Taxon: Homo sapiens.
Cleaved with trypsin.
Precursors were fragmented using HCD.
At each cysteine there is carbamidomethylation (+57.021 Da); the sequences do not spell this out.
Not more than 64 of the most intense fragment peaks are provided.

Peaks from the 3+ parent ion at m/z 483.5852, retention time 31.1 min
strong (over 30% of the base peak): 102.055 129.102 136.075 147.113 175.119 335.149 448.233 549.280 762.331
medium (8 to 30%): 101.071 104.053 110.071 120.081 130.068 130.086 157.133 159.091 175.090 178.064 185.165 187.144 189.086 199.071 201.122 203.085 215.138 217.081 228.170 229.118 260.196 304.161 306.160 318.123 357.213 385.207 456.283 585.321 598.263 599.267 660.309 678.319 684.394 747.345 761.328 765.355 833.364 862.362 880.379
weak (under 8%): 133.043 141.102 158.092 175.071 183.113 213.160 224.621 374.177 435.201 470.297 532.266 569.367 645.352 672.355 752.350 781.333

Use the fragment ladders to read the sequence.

Given a precursor m/z of 483.5852 and a charge of 3+, the neutral mass equals 1447.734 Da.

y series | from C-terminus | start H2O + H+ (19.018):
y1 175.119: +156.101 = R
y2 335.149: +160.030 = C(+57.02)
y3 448.233: +113.084 = L/I
y4 549.280: +101.047 = T
y5 678.319: +129.039 = E
y6 765.355: +87.036 = S
y7 880.379: +115.024 = D
Gap between the last y ion and the whole peptide (MH+): 568.36 = an unresolved gap

b ions in order from the N-terminus, measured from a proton (1.007):
b2 228.170: +227.163 = a mass that would fit K + V
b3 357.213: +129.043 = E
b4 456.283: +99.070 = V
b5 569.367: +113.084 = L/I
b6 684.394: +115.027 = D

Partial sequence: <gap 227.163>EVLDSETLCR. Mass does not tell L from I, so L stands for either.

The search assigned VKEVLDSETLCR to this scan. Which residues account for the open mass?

227.163 = VK (calculated 227.163)
Its calculated mass is 1447.734 Da, and the precursor gives 1447.734.

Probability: 98%
Interpreted peaks: 175.119 = y1 +R; 335.149 = y2 +C; 448.233 = y3 +L; 224.621 = y3++; 549.280 = y4 +T; 678.319 = y5 +E; 765.355 = y6 +S; 880.379 = y7 +D; 228.170 = b2 +VK; 357.213 = b3 +E; 456.283 = b4 +V; 569.367 = b5 +L; 684.394 = b6 +D; 158.092 = y1-NH3; 318.123 = y2-NH3; 660.309 = y5-H2O; 747.345 = y6-H2O; 374.177 = y6-H2O++; 470.297 = KEVL internal; 102.055 = immonium E; 133.043 = immonium C(cam)